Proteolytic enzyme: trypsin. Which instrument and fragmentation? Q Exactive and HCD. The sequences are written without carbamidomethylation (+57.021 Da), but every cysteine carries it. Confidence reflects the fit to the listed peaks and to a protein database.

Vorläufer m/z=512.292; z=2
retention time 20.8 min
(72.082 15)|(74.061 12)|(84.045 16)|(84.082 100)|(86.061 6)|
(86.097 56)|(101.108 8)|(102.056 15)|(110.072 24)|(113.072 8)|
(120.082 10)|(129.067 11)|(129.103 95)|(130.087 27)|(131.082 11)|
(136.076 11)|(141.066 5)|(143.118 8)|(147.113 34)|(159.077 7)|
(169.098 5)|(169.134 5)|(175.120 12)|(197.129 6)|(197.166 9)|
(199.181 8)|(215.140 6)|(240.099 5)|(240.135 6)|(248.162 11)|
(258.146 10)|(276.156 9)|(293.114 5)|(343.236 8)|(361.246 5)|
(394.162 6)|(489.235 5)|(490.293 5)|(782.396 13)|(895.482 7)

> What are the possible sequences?
* KLYETIEK (prob. 99%)

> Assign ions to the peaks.
m/z 147.113: y1
m/z 276.156: y2
m/z 490.293: y4
m/z 782.396: y6
m/z 895.482: y7
m/z 129.103: y1-18
m/z 130.087: y1-17
m/z 258.146: y2-18
m/z 101.108: a1
m/z 394.162: YET internal
m/z 74.061: immonium T
m/z 84.045: immonium E-18
m/z 84.082: immonium K-17
m/z 86.097: immonium L/I
m/z 102.056: immonium E
m/z 136.076: immonium Y

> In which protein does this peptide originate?
Uncharacterized protein (KsCSTR_28500, A0A2C9CKI2, Kuenenia stuttgartiensis), residues 94 to 101.